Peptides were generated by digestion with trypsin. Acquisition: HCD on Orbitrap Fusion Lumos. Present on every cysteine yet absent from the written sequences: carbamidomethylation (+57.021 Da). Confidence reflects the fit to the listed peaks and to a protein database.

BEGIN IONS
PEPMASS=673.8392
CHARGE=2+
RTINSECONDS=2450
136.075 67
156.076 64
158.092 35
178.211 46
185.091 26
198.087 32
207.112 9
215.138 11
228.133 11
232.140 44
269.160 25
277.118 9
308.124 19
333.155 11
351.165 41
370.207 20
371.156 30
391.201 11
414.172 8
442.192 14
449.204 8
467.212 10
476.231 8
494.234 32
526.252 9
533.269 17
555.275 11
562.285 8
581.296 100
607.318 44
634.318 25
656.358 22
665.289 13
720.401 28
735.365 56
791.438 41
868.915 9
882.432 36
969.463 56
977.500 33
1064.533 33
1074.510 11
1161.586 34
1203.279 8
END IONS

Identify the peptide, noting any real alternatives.
1) NAPSGEALLFDGR (prob. 0.99)

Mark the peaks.
158.092 a2
232.140 y2
371.156 PSGE internal
442.192 PSGEA internal
494.234 y4
555.275 PSGEAL internal
581.296 y11++
607.318 y5
720.401 y6
791.438 y7
977.500 y9
1064.533 y10
1161.586 y11

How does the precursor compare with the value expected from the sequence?
From the calculated m/z, 673.8386, an error of +0.9 ppm follows.

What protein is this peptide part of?
Long-chain acyl-CoA synthase (MSMEI_3678, I7G3K0), residues 458 to 470 (not unique: other genes encoding it, 1).

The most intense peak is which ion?
What appears at m/z 581.296 is y11++, namely the last 11 residues (PSGEALLFDGR), charge 2+.

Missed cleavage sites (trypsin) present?
None present.